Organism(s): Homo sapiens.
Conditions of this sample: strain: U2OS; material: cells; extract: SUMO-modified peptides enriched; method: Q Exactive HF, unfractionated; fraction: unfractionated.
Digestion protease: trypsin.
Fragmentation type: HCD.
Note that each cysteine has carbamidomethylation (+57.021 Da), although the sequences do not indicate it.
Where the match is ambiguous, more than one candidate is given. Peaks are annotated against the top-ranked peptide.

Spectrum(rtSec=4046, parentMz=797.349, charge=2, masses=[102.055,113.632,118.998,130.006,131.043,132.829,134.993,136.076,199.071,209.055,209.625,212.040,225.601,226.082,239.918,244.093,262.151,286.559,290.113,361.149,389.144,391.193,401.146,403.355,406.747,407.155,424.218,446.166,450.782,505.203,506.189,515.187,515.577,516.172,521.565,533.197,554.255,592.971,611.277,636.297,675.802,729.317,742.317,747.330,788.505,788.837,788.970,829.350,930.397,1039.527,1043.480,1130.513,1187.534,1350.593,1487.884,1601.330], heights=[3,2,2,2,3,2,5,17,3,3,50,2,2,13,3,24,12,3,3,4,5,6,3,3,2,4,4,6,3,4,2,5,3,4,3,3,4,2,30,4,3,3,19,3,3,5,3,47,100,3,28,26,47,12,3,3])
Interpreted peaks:
262.151 → y2 +SR
391.193 → y3 +E
554.255 → y4 +Y
611.277 → y5 +G
742.317 → y6 +M
829.350 → y7 +S
930.397 → y8 +T
1043.480 → y9 +I
1130.513 → y10 +S
1187.534 → y11 +G
1350.593 → y12 +Y
675.802 → y12++
244.093 → b2 +EN
407.155 → b3 +Y
226.082 → b2-H2O
389.144 → b3-H2O
446.166 → b4-H2O
533.197 → b5-H2O
747.330 → b7-H2O
102.055 → a1
788.837 → parent-NH3++
136.076 → immonium Y
Best match: ENYGSITSMGYESR
Assignment confidence: 0.99
Formula: C66H100N18O26S | Share of listed intensity explained: 74% | Protein match: Zinc finger protein with KRAB and SCAN domains 5 (ZKSCAN5, Q9Y2L8) | Residues: 249-262 | Order not fixed by the main ion series: E1-N2, S13-R14